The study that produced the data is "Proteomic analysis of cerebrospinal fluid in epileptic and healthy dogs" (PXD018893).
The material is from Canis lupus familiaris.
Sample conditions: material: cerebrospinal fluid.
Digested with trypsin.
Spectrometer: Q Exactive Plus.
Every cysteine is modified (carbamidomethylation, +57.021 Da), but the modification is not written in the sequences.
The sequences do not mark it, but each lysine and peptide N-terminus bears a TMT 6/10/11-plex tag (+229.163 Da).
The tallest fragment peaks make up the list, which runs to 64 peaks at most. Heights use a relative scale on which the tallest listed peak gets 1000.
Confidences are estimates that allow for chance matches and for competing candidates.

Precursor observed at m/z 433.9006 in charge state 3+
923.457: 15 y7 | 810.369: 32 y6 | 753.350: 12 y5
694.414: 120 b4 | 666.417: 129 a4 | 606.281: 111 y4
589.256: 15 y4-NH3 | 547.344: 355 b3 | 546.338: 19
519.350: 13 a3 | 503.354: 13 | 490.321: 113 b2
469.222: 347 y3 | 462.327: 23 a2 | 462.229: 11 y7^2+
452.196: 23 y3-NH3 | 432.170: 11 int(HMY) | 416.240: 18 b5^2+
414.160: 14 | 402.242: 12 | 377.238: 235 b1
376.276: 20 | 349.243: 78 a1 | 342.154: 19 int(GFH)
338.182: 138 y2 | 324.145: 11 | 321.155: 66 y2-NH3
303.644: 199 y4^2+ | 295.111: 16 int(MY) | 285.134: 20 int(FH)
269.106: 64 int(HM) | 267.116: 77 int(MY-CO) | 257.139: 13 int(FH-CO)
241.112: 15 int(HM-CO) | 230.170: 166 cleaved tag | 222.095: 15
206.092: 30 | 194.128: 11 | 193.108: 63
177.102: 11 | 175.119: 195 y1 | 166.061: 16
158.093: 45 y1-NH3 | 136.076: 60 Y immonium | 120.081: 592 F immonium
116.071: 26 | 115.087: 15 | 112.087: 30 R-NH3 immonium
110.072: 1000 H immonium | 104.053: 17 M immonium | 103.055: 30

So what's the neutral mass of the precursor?
That works out to 1298.680 Da: (m/z − 1.00728) × 3.

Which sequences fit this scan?
FLGFHMYR
Confidence in the match: near certain, 99%